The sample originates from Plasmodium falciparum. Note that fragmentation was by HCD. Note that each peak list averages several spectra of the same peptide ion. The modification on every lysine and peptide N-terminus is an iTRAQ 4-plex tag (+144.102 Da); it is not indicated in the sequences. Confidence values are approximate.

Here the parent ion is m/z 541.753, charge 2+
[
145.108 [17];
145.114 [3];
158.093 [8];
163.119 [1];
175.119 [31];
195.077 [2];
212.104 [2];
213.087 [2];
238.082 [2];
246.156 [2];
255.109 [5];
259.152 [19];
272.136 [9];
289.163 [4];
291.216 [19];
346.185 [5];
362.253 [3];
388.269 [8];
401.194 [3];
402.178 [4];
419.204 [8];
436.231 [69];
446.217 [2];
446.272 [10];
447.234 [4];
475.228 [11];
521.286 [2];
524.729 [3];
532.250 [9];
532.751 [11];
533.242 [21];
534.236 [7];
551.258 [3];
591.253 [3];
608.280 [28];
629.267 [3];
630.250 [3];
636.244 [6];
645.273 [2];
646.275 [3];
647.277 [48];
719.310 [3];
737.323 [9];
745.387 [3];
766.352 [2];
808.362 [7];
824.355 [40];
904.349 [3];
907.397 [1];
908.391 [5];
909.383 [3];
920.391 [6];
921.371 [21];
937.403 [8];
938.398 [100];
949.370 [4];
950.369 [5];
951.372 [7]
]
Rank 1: NSEGDFNR
Posterior probability: 99%
PTMs: only the fixed ones
Chemical formula: C41[13C]3H67N14[15N]O17
Calculated mass: 1081.4910 Da
Bond coverage: 7 of 7
Order not shown by the fragments: none
Identified fragments:
[
145.108 [17] <cleaved tag>;
145.114 [3] <?>;
158.093 [8] <y1-NH3>;
163.119 [1] <?>;
175.119 [31] <y1>;
195.077 [2] <?>;
212.104 [2] <?>;
213.087 [2] <?>;
238.082 [2] <?>;
246.156 [2] <?>;
255.109 [5] <?>;
259.152 [19] <b1>;
272.136 [9] <y2-NH3>;
289.163 [4] <y2>;
291.216 [19] <?>;
346.185 [5] <b2>;
362.253 [3] <?>;
388.269 [8] <?>;
401.194 [3] <?>;
402.178 [4] <?>;
419.204 [8] <y3-NH3>;
436.231 [69] <y3>;
446.217 [2] <?>;
446.272 [10] <?>;
447.234 [4] <a3>;
475.228 [11] <b3>;
521.286 [2] <?>;
524.729 [3] <?>;
532.250 [9] <b4>;
532.751 [11] <prec-H2O++>;
533.242 [21] <prec-NH3++>;
534.236 [7] <y4-NH3>;
551.258 [3] <y4>;
591.253 [3] <y5-NH3>;
608.280 [28] <y5>;
629.267 [3] <b5-H2O>;
630.250 [3] <b5-NH3>;
636.244 [6] <?>;
645.273 [2] <?>;
646.275 [3] <?>;
647.277 [48] <b5>;
719.310 [3] <y6-H2O>;
737.323 [9] <y6>;
745.387 [3] <?>;
766.352 [2] <?>;
808.362 [7] <?>;
824.355 [40] <y7>;
904.349 [3] <?>;
907.397 [1] <?>;
908.391 [5] <b7>;
909.383 [3] <b7 13C>;
920.391 [6] <?>;
921.371 [21] <?>;
937.403 [8] <?>;
938.398 [100] <?>;
949.370 [4] <?>;
950.369 [5] <?>;
951.372 [7] <?>
]